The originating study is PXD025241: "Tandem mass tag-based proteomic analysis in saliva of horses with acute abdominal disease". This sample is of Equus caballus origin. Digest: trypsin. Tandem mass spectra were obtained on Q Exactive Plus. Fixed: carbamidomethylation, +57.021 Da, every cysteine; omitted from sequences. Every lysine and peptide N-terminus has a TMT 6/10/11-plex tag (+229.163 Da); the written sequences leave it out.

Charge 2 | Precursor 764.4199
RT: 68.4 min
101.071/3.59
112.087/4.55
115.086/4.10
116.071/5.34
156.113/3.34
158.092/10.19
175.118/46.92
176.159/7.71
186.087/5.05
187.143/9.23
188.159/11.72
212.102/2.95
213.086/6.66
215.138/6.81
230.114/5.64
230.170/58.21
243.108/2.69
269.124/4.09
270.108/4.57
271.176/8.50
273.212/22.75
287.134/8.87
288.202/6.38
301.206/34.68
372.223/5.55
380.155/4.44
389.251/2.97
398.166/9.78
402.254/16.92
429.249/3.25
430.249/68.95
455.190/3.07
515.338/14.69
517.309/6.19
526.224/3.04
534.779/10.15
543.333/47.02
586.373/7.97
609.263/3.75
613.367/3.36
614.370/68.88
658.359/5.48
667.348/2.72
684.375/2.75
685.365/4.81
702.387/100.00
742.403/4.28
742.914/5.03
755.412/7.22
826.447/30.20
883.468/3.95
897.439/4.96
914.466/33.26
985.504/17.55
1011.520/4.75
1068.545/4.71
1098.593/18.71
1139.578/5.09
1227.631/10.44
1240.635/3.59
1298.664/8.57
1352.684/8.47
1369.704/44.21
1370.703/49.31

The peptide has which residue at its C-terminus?
Arginine, written R.

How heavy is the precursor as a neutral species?
(m/z − 1.00728) × 2 = 1526.825 Da.

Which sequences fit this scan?
* AELAPDGQGATLR - 99%

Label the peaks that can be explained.
* 101.07 = immonium Q
* 112.09 = immonium R-NH3
* 158.09 = y1-NH3
* 175.12 = y1
* 186.09 = GQ internal
* 187.14 = TL-CO internal
* 212.10 = GAT-H2O internal
* 213.09 = PD internal
* 215.14 = TL internal
* 230.11 = GAT internal
* 230.17 = cleaved tag
* 243.11 = GQG internal
* 270.11 = PDG internal
* 271.18 = y2-NH3
* 273.21 = a1
* 288.20 = y2
* 301.21 = b1
* 372.22 = y3-NH3
* 389.25 = y3
* 398.17 = PDGQ internal
* 402.25 = a2
* 430.25 = b2
* 455.19 = PDGQG internal
* 515.34 = a3
* 517.31 = y5
* 526.22 = PDGQGA internal
* 543.33 = b3
* 586.37 = a4
* 614.37 = b4
* 684.38 = y7-H2O
* 685.37 = y7-NH3
* 702.39 = y7
* 755.41 = precursor-H2O++
* 826.45 = b6
* 883.47 = b7
* 897.44 = y9-NH3
* 914.47 = y9
* 985.50 = y10
* 1011.52 = b8
* 1068.55 = b9
* 1098.59 = y11
* 1139.58 = b10
* 1227.63 = y12
* 1240.64 = b11

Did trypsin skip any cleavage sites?
No.

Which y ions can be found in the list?
y1, y2, y3, y5, y7, y9, y10, y11 and y12.